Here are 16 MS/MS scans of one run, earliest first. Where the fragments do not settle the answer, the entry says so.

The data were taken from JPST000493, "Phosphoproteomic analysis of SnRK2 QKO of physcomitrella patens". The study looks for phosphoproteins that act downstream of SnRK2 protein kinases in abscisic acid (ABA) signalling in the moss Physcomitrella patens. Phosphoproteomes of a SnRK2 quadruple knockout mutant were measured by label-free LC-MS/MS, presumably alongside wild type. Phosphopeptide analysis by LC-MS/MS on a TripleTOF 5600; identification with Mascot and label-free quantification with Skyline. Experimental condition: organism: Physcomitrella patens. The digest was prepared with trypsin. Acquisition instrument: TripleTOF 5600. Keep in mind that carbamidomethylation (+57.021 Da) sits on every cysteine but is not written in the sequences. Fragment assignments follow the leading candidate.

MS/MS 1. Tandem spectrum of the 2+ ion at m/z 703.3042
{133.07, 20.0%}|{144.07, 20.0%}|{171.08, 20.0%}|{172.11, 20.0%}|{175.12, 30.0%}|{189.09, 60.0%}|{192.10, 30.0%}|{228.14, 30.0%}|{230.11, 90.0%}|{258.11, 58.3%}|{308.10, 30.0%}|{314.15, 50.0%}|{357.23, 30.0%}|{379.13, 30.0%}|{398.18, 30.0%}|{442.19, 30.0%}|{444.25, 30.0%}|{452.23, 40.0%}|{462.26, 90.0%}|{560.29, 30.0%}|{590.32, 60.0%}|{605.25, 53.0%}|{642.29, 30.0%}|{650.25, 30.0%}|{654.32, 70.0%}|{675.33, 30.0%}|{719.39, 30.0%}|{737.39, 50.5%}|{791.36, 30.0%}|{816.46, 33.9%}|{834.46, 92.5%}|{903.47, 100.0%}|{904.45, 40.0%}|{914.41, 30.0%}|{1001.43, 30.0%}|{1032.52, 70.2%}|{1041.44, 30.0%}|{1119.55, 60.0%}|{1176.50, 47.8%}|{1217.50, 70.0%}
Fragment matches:
462.26: y(4)
590.32: y(5)
737.39: y(6)
834.46: y(7)
1001.43: y(8)
1217.50: y(10)
189.09: b(2)
444.25: y(4)-H2O
719.39: y(6)-H2O
903.47: y(8)-H3PO4
452.23: y(8)-H3PO4(2+)
1032.52: y(9)-H3PO4
1119.55: y(10)-H3PO4
171.08: b(2)-H2O
258.11: b(3)-H2O
654.32: precursor-H3PO4(2+)
Proposed peptide: TSSES[Phospho]PFQSISR, 0.90

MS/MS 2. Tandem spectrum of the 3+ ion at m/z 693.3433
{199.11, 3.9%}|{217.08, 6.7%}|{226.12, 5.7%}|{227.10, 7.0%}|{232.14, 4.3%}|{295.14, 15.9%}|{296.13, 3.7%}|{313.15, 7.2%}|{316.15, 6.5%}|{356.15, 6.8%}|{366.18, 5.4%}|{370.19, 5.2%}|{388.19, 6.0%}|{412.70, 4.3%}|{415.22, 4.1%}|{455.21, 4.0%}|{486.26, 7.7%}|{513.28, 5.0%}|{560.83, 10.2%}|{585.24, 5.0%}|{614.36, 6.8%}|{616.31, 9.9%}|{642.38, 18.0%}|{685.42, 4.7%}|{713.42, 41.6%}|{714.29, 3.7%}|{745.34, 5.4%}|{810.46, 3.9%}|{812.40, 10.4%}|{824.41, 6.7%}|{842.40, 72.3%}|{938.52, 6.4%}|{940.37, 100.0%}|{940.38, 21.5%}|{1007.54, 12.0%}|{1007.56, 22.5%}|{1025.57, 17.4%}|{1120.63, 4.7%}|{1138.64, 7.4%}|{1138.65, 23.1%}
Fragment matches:
232.14: y(2)
585.24: y(5)
714.29: y(6)
940.37: y(8)
642.38: b(6)
713.42: b(7)
810.46: b(8)
938.52: b(9)
1025.57: b(10)
513.28: b(10)(2+)
1138.65: b(11)
388.19: y(4)-H3PO4
616.31: y(6)-H3PO4
745.34: y(7)-H3PO4
842.40: y(8)-H3PO4
1007.56: b(10)-H2O
1120.63: b(11)-H2O
560.83: b(11)-H2O(2+)
685.42: a(7)
226.12: internal PQ
227.10: internal PE
313.15: internal PQS
356.15: internal PEE
455.21: internal PEEV
Proposed peptide: KVSEVVAPQSIPEEVSS[Phospho]GR, 0.50; else KVSEVVAPQSIPEEVS[Phospho]SGR, 0.45

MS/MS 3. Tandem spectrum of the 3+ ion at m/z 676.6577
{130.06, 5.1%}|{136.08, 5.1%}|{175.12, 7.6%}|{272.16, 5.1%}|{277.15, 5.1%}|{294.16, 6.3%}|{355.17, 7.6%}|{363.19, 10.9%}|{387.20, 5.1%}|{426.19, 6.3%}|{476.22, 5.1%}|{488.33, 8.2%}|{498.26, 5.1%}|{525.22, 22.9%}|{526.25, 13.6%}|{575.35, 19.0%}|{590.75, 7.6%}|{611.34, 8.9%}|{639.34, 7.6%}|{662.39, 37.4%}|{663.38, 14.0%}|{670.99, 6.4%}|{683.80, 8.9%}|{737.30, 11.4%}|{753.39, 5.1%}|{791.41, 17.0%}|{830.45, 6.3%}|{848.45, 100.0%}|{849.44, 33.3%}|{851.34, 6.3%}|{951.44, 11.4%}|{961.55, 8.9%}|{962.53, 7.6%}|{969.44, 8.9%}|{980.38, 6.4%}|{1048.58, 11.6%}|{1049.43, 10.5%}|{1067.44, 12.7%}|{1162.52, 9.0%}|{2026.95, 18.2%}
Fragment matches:
175.12: y(1)
488.33: y(4)
575.35: y(5)
662.39: y(6)
791.41: y(7)
848.45: y(8)
961.55: y(9)
1048.58: y(10)
294.16: b(2)
737.30: b(5)
426.19: b(7)(2+)
1067.44: b(9)
590.75: b(10)(2+)
683.80: b(12)(2+)
830.45: y(8)-H2O
363.19: b(3)-H3PO4
526.25: b(4)-H3PO4
639.34: b(5)-H3PO4
753.39: b(7)-H3PO4
969.44: b(9)-H3PO4
1049.43: b(9)-H2O
525.22: b(9)-H2O(2+)
1162.52: b(10)-H2O
670.99: precursor-NH3(3+)
136.08: Imm-Y
Proposed peptide: RHS[Phospho]YIGGESLGESSSLLR, 0.99

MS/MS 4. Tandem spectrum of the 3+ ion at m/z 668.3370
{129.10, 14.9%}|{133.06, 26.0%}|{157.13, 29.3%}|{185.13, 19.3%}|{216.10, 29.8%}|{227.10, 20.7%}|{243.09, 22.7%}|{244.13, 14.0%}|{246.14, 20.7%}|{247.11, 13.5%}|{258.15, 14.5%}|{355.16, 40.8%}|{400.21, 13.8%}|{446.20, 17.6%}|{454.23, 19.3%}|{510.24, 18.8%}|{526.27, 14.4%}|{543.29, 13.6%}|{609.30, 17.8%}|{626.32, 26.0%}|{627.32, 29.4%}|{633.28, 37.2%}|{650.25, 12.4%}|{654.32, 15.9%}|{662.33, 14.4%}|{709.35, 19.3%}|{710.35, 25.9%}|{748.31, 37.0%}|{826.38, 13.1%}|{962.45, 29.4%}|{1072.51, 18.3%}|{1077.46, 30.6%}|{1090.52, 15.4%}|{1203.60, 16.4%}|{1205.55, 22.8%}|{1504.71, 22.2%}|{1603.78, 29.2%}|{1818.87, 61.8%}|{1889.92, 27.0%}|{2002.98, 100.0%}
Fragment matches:
633.28: y(5)
748.31: y(6)
962.45: y(8)
1077.46: y(9)
1205.55: y(10)
1504.71: y(13)
1603.78: y(14)
1818.87: y(16)
1889.92: y(17)
185.13: b(2)
400.21: b(4)
129.10: y(1)-H2O
258.15: y(2)-NH3
157.13: a(2)
662.33: precursor-H2O(3+)
2002.98: precursor
Proposed peptide: LASQVDAIKDTLDNDEQK, 0.99

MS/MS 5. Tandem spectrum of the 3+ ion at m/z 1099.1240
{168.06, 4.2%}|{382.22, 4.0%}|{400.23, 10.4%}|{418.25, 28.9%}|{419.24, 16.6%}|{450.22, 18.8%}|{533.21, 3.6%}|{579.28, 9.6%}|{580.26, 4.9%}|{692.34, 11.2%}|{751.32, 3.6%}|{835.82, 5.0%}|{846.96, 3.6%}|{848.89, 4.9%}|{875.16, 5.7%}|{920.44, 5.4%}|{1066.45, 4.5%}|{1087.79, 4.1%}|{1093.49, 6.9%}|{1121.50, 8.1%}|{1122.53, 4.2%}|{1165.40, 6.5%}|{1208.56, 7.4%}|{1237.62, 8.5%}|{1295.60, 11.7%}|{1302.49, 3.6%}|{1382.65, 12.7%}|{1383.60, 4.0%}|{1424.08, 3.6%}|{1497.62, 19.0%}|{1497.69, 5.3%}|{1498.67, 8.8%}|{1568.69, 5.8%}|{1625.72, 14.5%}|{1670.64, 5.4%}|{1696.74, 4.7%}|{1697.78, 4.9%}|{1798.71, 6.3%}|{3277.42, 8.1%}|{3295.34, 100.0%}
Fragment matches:
450.22: y(4)
692.34: y(6)
1208.56: y(11)
1295.60: y(12)
1382.65: y(13)
1568.69: y(15)
1625.72: y(16)
1696.74: y(17)
848.89: y(17)(2+)
1383.60: y(27)(2+)
1165.40: b(10)
1670.64: b(15)
835.82: b(15)(2+)
1798.71: b(17)
1302.49: b(25)(2+)
1121.50: y(23)-NH3(2+)
533.21: b(5)-H3PO4
751.32: b(14)-H3PO4(2+)
1066.45: precursor-H3PO4(3+)
3295.34: precursor
Proposed peptide: S[Phospho]M[Oxidation]QSTKYDGAFDTAAGADSSSSNDILESTDK, 0.45; else SM[Oxidation]QS[Phospho]TKYDGAFDTAAGADSSSSNDILESTDK, 0.30; else SM[Oxidation]QST[Phospho]KYDGAFDTAAGADSSSSNDILESTDK, 0.05; else SM[Oxidation]QSTKY[Phospho]DGAFDTAAGADSSSSNDILESTDK, 0.05

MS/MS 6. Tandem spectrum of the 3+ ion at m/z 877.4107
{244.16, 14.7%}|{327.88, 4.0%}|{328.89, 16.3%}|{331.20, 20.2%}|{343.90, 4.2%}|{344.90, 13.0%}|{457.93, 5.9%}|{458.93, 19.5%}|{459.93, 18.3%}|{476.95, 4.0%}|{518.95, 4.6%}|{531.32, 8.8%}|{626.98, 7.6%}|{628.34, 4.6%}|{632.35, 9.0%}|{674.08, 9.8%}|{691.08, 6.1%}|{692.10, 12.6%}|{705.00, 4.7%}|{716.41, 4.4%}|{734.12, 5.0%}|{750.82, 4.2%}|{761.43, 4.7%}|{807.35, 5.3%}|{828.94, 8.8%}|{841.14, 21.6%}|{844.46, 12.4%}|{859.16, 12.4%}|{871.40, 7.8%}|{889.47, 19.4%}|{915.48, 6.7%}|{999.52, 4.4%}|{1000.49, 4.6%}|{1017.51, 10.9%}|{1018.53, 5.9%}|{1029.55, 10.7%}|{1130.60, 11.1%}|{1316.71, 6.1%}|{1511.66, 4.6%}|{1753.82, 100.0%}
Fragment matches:
244.16: y(2)
331.20: y(3)
531.32: y(5)
632.35: y(6)
889.47: y(8)
1017.51: y(9)
1130.60: y(10)
750.82: b(13)(2+)
807.35: b(14)(2+)
871.40: b(15)(2+)
999.52: y(9)-H2O
1000.49: y(9)-NH3
Proposed peptide: KTSFSHSSS[Phospho]PSTWLQQETSISPK, 0.40; else KTSFSHSSSPS[Phospho]TWLQQETSISPK, 0.10; else KTSFSHS[Phospho]SSPSTWLQQETSISPK, 0.10; else KTSFSHSS[Phospho]SPSTWLQQETSISPK, 0.10

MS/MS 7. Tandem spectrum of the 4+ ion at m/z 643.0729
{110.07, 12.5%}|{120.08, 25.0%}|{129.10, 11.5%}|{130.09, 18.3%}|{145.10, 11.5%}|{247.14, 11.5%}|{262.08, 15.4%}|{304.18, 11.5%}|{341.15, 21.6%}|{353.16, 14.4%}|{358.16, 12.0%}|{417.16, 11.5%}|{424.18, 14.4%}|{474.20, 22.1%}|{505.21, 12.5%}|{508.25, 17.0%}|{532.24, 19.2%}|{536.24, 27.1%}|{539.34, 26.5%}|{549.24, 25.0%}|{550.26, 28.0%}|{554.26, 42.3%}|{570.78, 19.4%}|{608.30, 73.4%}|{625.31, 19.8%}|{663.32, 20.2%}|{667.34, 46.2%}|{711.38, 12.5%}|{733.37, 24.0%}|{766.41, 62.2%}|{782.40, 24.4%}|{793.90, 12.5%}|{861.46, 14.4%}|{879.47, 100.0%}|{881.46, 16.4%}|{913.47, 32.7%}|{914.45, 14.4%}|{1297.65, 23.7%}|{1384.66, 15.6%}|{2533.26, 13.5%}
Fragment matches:
539.34: y(5)
879.47: y(9)
570.78: y(11)(2+)
554.26: b(5)
667.34: b(6)
766.41: b(7)
913.47: b(8)
129.10: y(1)-H2O
130.09: y(1)-NH3
861.46: y(9)-H2O
536.24: b(5)-H2O
247.14: internal VF
549.24: internal PGADHA
110.07: Imm-H
120.08: Imm-F
Proposed peptide: SDITHIVFATTSGVNM[Oxidation]PGADHALAK, 0.90

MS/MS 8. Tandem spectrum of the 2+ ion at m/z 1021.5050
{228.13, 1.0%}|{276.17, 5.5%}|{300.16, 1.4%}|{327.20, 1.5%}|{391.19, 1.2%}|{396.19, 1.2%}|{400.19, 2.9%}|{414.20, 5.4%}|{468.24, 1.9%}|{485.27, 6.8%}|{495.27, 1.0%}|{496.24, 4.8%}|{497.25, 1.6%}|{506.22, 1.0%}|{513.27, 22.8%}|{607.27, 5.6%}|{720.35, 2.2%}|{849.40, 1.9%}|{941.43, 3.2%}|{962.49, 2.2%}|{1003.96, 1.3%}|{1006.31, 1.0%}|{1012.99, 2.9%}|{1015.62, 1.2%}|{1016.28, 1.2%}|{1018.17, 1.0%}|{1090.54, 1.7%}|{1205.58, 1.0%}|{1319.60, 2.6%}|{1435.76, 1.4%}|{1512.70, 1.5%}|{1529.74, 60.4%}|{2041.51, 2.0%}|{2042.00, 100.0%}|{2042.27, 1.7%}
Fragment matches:
276.17: y(2)
391.19: y(3)
506.22: y(4)
607.27: y(5)
720.35: y(6)
849.40: y(7)
962.49: y(8)
1090.54: y(9)
1205.58: y(10)
1319.60: y(11)
1529.74: y(13)
300.16: b(3)
414.20: b(4)
513.27: b(5)
1435.76: b(13)
1512.70: y(13)-NH3
396.19: b(4)-H2O
496.24: b(5)-NH3
485.27: a(5)
1012.99: precursor-NH3(2+)
2042.00: precursor
Proposed peptide: ADLNVPLNDQLEITDDTR, 0.99

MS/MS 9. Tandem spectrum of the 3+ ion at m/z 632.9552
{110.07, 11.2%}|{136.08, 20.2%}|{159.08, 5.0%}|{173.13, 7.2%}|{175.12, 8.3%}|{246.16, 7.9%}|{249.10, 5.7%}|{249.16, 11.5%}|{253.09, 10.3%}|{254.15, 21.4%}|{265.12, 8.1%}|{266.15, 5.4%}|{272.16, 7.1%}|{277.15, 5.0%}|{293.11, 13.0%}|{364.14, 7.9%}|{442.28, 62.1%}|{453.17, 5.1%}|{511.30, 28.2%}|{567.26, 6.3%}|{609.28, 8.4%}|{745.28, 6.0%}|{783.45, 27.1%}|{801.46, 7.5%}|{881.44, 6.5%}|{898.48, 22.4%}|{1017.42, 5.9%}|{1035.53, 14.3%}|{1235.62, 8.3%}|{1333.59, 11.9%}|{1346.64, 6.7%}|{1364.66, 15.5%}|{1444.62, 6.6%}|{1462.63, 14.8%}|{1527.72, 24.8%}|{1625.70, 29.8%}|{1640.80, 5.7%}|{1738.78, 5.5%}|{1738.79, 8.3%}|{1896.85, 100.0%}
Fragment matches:
175.12: y(1)
246.16: y(2)
442.28: y(4)
609.28: y(5)
881.44: y(8)
567.26: y(10)(2+)
1333.59: y(12)
1462.63: y(13)
1625.70: y(14)
1738.78: y(15)
159.08: b(2)
272.16: b(3)
511.30: y(5)-H3PO4
783.45: y(8)-H3PO4
898.48: y(9)-H3PO4
1035.53: y(10)-H3PO4
1235.62: y(12)-H3PO4
1364.66: y(13)-H3PO4
1444.62: y(13)-H2O
1527.72: y(14)-H3PO4
1640.80: y(15)-H3PO4
254.15: b(3)-H2O
1896.85: precursor
249.16: internal LY-CO
253.09: internal HD
265.12: internal YE-CO
277.15: internal LY
293.11: internal YE
453.17: internal AEHD
110.07: Imm-H
136.08: Imm-Y
Proposed peptide: ASLYEAEHDGSKS[Phospho]PVAR, 0.99

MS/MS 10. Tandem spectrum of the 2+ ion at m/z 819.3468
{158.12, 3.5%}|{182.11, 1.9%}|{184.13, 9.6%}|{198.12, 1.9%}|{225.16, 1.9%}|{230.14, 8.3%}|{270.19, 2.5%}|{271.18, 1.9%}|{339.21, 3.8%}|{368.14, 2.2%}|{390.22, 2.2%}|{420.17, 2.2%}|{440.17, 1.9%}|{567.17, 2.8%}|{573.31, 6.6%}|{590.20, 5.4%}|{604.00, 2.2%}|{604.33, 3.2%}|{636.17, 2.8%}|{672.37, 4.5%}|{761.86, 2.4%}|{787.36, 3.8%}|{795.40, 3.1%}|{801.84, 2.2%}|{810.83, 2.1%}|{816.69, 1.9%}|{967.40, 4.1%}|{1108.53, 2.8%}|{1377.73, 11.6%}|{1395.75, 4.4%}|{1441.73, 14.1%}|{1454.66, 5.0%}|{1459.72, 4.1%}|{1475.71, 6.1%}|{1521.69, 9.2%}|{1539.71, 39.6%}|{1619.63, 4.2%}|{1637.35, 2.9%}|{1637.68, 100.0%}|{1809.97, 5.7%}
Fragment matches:
573.31: y(5)
672.37: y(6)
270.19: b(2)
271.18: y(2)-NH3
339.21: b(3)-H3PO4
420.17: b(3)-NH3
967.40: b(8)-H3PO4
810.83: precursor-NH3(2+)
1637.68: precursor
Proposed peptide: RLS[Phospho]M[Oxidation]SQS[Phospho]VGNNIR, 0.50; else RLS[Phospho]M[Oxidation]S[Phospho]QSVGNNIR, 0.25; else RLSM[Oxidation]S[Phospho]QS[Phospho]VGNNIR, 0.10

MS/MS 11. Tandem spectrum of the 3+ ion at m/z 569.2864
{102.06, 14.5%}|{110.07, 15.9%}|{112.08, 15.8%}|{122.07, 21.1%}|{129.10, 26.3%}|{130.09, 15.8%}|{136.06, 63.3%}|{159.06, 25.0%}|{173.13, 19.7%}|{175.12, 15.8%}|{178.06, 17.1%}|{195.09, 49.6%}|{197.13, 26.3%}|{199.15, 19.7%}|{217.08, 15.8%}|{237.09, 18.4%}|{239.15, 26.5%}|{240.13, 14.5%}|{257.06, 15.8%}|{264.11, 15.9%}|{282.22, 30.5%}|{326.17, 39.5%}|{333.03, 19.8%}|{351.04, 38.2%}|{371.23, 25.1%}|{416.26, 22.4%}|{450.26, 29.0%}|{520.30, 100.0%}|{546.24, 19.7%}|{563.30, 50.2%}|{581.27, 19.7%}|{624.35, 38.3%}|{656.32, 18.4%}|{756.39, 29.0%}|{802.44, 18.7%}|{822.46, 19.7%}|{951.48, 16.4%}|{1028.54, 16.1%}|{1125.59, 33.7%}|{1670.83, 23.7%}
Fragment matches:
1028.54: y(9)
1125.59: y(10)
563.30: y(10)(2+)
656.32: y(12)(2+)
756.39: y(14)(2+)
195.09: b(2)
581.27: b(6)
264.11: b(3)-H2O
110.07: Imm-H
Proposed peptide: GHSLADPDELRAPAEK, 0.90

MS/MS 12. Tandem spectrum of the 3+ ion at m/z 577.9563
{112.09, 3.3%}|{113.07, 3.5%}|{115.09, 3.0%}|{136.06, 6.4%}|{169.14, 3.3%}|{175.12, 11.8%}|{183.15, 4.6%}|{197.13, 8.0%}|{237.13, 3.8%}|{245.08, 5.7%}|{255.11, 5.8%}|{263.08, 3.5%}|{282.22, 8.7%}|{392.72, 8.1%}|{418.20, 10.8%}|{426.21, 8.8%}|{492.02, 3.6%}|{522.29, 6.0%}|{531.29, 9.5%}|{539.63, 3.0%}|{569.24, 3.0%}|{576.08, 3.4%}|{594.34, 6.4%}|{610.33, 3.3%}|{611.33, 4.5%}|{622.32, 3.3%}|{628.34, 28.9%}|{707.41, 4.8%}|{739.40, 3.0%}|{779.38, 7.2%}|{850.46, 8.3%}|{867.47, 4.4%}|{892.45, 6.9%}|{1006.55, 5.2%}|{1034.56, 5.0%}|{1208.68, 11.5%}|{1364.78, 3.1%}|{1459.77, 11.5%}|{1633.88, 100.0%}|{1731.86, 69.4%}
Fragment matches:
418.20: y(4)
531.29: y(5)
628.34: y(6)
392.72: y(7)(2+)
1208.68: y(11)
1364.78: y(12)
522.29: y(14)(3+)
779.38: b(14)(2+)
610.33: y(6)-H2O
611.33: y(6)-NH3
426.21: b(4)-H3PO4
850.46: b(8)-H3PO4
1006.55: b(9)-H3PO4
1459.77: b(14)-H3PO4
1731.86: precursor
Proposed peptide: S[Phospho]AERPVLDRPIGADR, 0.99

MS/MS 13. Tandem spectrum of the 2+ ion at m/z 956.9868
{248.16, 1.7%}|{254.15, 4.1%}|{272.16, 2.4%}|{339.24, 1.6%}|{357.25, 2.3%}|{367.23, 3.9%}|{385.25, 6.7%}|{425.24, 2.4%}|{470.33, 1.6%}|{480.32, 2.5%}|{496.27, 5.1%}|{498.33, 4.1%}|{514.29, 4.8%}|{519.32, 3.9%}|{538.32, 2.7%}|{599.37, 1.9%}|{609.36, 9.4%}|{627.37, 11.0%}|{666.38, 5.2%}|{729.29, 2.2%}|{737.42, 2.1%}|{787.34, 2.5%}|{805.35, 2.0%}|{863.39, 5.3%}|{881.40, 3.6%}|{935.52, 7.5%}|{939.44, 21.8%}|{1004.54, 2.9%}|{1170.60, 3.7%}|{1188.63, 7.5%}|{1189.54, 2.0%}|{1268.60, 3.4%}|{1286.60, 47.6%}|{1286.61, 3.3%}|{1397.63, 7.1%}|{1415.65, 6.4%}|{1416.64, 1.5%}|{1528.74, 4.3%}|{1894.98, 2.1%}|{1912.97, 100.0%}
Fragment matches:
248.16: y(2)
519.32: y(5)
666.38: y(6)
737.42: y(7)
935.52: y(9)
1189.54: y(11)
1286.60: y(12)
1415.65: y(13)
1528.74: y(14)
272.16: b(3)
385.25: b(4)
498.33: b(5)
627.37: b(6)
1004.54: y(10)-H3PO4
1188.63: y(12)-H3PO4
1268.60: y(12)-H2O
1397.63: y(13)-H2O
254.15: b(3)-H2O
367.23: b(4)-H2O
480.32: b(5)-H2O
609.36: b(6)-H2O
357.25: a(4)
470.33: a(5)
599.37: a(6)
1912.97: precursor
Proposed peptide: LASILEPSS[Phospho]PTAFSALTK, 0.90; else LASILEPS[Phospho]SPTAFSALTK, 0.05

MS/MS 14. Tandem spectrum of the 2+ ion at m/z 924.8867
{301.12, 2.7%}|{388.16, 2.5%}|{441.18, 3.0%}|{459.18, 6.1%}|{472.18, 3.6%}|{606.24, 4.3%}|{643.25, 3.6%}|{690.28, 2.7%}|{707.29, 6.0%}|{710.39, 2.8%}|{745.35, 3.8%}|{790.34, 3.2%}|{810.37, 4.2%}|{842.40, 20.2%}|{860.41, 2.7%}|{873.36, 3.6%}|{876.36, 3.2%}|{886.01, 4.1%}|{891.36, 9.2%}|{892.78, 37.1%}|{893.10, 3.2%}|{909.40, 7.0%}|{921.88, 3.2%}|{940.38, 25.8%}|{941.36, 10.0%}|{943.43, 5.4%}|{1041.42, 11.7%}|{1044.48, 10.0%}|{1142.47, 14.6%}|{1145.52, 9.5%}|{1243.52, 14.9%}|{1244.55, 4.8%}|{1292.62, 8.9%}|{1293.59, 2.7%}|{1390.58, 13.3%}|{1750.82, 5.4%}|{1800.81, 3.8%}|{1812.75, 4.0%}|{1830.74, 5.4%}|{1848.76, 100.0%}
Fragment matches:
643.25: y(5)
940.38: y(8)
1041.42: y(9)
1142.47: y(10)
1243.52: y(11)
1390.58: y(12)
459.18: b(5)
606.24: b(6)
707.29: b(7)
909.40: b(9)
745.35: y(7)-H3PO4
842.40: y(8)-H3PO4
1044.48: y(10)-H3PO4
1145.52: y(11)-H3PO4
1292.62: y(12)-H3PO4
441.18: b(5)-H2O
690.28: b(7)-NH3
790.34: b(8)-H2O
1848.76: precursor
Proposed peptide: SNADAFTTTPAES[Phospho]AETR, 0.60; else SNADAFTTTPAESAET[Phospho]R, 0.30

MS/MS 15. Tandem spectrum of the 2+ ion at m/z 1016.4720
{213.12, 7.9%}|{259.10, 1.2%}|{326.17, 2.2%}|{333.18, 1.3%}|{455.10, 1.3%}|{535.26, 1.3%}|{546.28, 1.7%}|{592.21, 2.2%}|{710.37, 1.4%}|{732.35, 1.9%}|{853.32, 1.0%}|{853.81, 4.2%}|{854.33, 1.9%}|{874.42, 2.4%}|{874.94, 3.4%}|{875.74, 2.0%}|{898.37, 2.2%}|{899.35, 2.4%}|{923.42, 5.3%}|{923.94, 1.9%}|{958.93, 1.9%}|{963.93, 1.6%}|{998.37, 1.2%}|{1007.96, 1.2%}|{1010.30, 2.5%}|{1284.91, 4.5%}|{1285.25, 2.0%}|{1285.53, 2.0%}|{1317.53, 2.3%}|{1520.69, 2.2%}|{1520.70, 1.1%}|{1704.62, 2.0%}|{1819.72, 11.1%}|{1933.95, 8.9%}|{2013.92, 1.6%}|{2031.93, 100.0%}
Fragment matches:
333.18: y(3)
732.35: y(7)
899.35: y(8)
1520.69: y(14)
923.42: y(17)(2+)
874.42: y(17)-H3PO4(2+)
1007.96: precursor-NH3(2+)
2031.93: precursor
Proposed peptide: SVPLDSPPRPSS[Phospho]ADVNGEK, 0.75; else SVPLDSPPRPS[Phospho]SADVNGEK, 0.10; else SVPLDS[Phospho]PPRPSSADVNGEK, 0.05

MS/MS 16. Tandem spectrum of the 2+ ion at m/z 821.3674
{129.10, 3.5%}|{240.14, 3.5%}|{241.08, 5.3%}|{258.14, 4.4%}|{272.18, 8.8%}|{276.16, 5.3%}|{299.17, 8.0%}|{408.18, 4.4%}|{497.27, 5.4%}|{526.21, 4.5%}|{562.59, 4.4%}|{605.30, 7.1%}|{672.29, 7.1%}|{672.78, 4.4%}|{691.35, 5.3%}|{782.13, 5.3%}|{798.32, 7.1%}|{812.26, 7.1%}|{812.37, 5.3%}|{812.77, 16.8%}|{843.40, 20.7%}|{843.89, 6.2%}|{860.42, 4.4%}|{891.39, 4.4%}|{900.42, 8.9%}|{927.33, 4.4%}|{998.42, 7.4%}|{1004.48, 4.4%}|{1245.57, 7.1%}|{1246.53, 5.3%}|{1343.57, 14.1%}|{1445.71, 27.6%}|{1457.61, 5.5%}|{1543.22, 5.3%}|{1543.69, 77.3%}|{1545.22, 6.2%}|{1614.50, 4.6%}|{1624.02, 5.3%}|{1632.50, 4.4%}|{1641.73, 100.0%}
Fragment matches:
526.21: y(4)
798.32: y(7)
1246.53: y(11)
1343.57: y(12)
672.29: y(12)(2+)
1457.61: y(13)
299.17: b(3)
497.27: b(5)
900.42: y(9)-H3PO4
1245.57: y(12)-H3PO4
812.37: precursor-H2O(2+)
1641.73: precursor
Proposed peptide: AINPTFAEGSQSS[Phospho]PR, 0.75; else AINPTFAEGSQS[Phospho]SPR, 0.15; else AINPTFAEGS[Phospho]QSSPR, 0.10